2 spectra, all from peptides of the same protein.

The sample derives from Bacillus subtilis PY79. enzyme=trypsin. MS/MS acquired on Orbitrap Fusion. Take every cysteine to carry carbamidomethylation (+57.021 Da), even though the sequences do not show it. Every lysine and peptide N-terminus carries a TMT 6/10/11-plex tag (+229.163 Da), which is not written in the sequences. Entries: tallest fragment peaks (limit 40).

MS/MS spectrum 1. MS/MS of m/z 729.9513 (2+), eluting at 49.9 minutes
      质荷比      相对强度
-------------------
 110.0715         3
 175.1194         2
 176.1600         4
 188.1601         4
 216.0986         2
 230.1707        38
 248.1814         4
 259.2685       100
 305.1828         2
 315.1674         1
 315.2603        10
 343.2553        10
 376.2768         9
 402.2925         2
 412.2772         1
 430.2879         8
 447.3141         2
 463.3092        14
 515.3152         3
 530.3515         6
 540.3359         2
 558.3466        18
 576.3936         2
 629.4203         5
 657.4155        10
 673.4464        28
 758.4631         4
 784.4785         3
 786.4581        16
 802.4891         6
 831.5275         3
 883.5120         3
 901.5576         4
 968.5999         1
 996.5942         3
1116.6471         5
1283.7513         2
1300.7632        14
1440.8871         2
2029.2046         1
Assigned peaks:
int. SQ	216.0986
tag ion	230.1707
int. SQV	315.1674
a1	315.2603
b1	343.2553
y1	376.2768
a2	402.2925
b2-18	412.2772
b2	430.2879
y2	463.3092
y7^2	515.3152
a3	530.3515
b3-18	540.3359
b3	558.3466
y3	576.3936
a4	629.4203
b4	657.4155
y4	673.4464
a5	758.4631
y5-18	784.4785
b5	786.4581
y5	802.4891
b6	883.5120
y6	901.5576
a7	968.5999
b7	996.5942
y8	1116.6471
Sequences that fit:
1) LSQVEPISK 99%

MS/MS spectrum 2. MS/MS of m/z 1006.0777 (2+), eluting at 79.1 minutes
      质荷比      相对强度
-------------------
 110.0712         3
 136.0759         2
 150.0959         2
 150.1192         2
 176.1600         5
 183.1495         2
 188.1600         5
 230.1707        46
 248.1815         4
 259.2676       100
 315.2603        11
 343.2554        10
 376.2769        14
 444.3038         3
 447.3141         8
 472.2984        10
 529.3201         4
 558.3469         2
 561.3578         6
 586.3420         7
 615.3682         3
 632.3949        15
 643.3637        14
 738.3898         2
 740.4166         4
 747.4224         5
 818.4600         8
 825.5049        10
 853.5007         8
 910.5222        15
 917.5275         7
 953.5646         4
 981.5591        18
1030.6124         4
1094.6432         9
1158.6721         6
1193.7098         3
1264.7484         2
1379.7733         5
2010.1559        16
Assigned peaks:
tag ion	230.1707
a1	315.2603
b1	343.2554
y1	376.2769
a2	444.3038
y2	447.3141
b2	472.2984
b3	529.3201
a4	558.3469
y3	561.3578
b4	586.3420
y4-17	615.3682
y4	632.3949
b5	643.3637
b6	740.4166
y5	747.4224
y6	818.4600
a7	825.5049
b7	853.5007
b8	910.5222
y7	917.5275
a9	953.5646
b9	981.5591
y8	1030.6124
b10	1094.6432
y10	1158.6721
b11	1193.7098
b12	1264.7484
b13	1379.7733
Sequences that fit:
1) IEGGGPIGAIVADANAK 90%

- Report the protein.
  33 kDa chaperonin (hslO, P37565).

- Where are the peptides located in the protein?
  IEGGGPIGAIVADANAK (66-82), LSQVEPISK (195-203).

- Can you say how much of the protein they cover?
  9% coverage, from 26 of 291 residues.